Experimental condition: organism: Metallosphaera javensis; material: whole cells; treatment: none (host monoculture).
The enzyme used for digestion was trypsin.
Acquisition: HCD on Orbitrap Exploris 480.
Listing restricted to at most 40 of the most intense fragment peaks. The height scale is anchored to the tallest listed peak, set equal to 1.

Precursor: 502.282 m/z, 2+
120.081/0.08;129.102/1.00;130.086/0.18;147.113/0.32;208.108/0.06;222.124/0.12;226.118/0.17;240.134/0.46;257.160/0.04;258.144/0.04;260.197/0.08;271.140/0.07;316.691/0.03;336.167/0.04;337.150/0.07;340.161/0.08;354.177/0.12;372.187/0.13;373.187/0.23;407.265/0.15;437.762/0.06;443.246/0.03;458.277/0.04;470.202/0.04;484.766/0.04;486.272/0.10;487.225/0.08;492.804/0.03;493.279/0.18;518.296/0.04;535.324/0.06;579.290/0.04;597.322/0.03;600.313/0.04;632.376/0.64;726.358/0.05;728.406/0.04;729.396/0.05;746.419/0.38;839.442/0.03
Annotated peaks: 147.11 [y(1) +K] | 260.20 [y(2) +I] | 407.27 [y(3) +F] | 535.32 [y(4) +Q] | 632.38 [y(5) +P] | 316.69 [y(5)²⁺] | 746.42 [y(6) +N] | 437.76 [y(7)²⁺ +K] | 258.14 [b(2) +EK] | 372.19 [b(3) +N] | 129.10 [y(1)-H2O] | 130.09 [y(1)-NH3] | 518.30 [y(4)-NH3] | 729.40 [y(6)-NH3] | 240.13 [b(2)-H2O] | 354.18 [b(3)-H2O] | 226.12 [b(4)-H2O²⁺] | 579.29 [b(5)-H2O] | 726.36 [b(6)-H2O] | 839.44 [b(7)-H2O] | 493.28 [p-H2O²⁺] | 340.16 [int. NPQ] | 373.19 [int. PQF] | 486.27 [int. PQFI] | 120.08 [Imm-F]
Assignment: EKNPQFIK
Chance of being right: 50%
Next best: EKNPQFLK (50%)
Neutral mass: 1002.549 Da